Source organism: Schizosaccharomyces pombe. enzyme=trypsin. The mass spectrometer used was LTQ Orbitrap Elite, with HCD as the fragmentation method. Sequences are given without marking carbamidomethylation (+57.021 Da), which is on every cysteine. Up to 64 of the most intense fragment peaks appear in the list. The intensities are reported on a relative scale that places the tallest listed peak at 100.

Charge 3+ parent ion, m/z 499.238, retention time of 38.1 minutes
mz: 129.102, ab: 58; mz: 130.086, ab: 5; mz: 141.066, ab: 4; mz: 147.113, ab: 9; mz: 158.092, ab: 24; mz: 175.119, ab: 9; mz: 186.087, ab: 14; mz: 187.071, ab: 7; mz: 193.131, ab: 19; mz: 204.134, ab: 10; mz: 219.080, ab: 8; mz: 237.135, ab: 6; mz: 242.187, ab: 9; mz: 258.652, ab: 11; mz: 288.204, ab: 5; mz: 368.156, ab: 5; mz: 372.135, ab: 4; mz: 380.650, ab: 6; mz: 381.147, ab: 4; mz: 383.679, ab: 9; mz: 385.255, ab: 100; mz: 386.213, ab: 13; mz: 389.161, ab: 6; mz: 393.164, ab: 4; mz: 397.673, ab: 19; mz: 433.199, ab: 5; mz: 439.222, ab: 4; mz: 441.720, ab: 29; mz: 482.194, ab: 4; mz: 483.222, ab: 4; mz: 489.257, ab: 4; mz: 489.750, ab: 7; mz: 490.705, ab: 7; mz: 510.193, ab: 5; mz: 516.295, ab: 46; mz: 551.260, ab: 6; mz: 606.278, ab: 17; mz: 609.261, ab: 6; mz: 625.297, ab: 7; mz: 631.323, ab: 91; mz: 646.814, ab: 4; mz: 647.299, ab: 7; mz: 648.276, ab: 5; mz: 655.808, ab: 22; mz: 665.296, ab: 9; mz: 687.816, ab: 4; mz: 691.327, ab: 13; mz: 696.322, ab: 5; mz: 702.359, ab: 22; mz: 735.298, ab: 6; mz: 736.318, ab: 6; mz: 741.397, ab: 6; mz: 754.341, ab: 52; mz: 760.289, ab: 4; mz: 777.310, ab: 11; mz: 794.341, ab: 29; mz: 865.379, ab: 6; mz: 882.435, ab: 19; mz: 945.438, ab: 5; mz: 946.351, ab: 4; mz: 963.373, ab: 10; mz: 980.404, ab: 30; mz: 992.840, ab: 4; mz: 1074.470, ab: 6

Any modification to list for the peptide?
None to report.

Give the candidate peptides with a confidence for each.
NAVHENEADMPLR
Probability: 0.99

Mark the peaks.
385.255 [y3] | 631.323 [y5] | 516.295 [y4] | 980.404 [b9] | 794.341 [b7] | 158.092 [a2] | 702.359 [y6] | 655.808 [y11^2] | 397.673 [b7^2] | 193.131 [y3^2] | 606.278 [y10^2] | 186.087 [b2] | 691.327 [y12^2] | 777.310 [b7-17] | 258.652 [y4^2] | 963.373 [b9-17] | 665.296 [b6] | 175.119 [y1] | 187.071 [internal AD] | 490.705 [b9^2] | 551.260 [b5] | 389.161 [b7-17^2] | 237.135 [internal VH] | 865.379 [b8] | 648.276 [b6-17] | 945.438 [y8] | 288.204 [y2] | 510.193 [internal HENE] | 433.199 [b8^2] | 646.814 [y11-18^2] | 482.194 [b9-17^2]